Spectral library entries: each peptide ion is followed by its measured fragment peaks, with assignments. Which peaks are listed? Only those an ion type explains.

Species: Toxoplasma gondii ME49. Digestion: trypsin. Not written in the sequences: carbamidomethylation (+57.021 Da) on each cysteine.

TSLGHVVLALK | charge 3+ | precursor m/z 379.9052
147.113 394 y1
161.092 387 a2
167.093 48 int. GH-CO
171.076 47 b2-H2O
173.128 178 int. SL-CO
189.087 170 b2
195.088 114 int. GH
201.124 53 int. SL
260.197 110 y2
294.156 43 int. GHV
308.172 81 int. LGH
331.234 146 y3
346.221 58 y10^3
373.898 110 parent-H2O^3
390.260 466 y7^2
395.204 52 int. SLGH
407.241 60 int. LGHV
418.771 604 y8^2
444.318 211 y4
475.313 791 y9^2
496.251 46 b5
509.824 67 y10-H2O^2
518.830 999 y10^2
543.387 245 y5
642.455 391 y6
836.536 161 y8
Match confidence: secure

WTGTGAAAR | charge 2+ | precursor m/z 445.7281
159.092 687 imm W
175.119 165 y1
230.113 70 int. TGA
246.156 38 y2
260.139 106 a2
270.124 27 b2-H2O
288.134 176 b2
317.193 98 y3
327.145 37 b3-H2O
388.231 62 y4
437.214 225 parent-NH3^2
546.300 168 y6
585.311 49 y7-H2O
603.322 999 y7
686.358 55 y8-H2O
704.369 509 y8
Match confidence: secure